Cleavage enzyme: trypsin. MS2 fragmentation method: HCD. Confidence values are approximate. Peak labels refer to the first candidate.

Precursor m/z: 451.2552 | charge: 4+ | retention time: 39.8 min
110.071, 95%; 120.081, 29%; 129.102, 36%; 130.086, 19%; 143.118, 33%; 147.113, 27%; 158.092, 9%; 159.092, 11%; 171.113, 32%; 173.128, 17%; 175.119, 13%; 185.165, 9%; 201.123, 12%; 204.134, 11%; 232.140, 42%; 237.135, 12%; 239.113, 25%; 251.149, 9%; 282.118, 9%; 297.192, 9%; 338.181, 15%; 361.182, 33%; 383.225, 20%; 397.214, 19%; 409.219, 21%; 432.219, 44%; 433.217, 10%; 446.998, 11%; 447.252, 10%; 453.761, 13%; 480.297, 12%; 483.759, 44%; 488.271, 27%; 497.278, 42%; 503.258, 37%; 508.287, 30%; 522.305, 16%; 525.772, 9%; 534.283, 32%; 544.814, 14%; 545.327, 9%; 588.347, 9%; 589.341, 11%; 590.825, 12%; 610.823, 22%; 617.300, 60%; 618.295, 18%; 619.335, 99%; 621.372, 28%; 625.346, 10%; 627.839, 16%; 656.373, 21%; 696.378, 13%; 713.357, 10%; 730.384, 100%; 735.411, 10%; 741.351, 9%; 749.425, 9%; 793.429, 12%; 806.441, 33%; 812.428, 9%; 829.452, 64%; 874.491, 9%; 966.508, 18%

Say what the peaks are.
147.113 (y1 +K), 625.346 (y5), 696.378 (y6 +A), 171.113 (b2 +GL), 656.373 (b6), 793.429 (b7 +H), 453.761 (b8++ +L), 497.278 (b9++ +S), 589.341 (b11++ +LA), 129.102 (y1-H2O), 130.086 (y1-NH3), 488.271 (b9-H2O++), 544.814 (b10-H2O++), 143.118 (a2), 446.998 (precursor-NH3++++), 338.181 (int. HLS), 110.071 (Imm-H), 447.252 (precursor-NH3++++ M+1)

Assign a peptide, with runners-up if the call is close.
GLRDLTHLSLANNHIK [0.99]
Probable second peptide in the scan: LGITHVLNAAEGR, 3+, precursor 450.92. Ions: 175.119 (y1), 232.140 (y2), 361.182 (y3), 432.219 (y4), 503.258 (y5), 522.305 (b5), 617.300 (y6), 621.372 (b6), 730.384 (y7), 829.452 (y8), 966.508 (y9)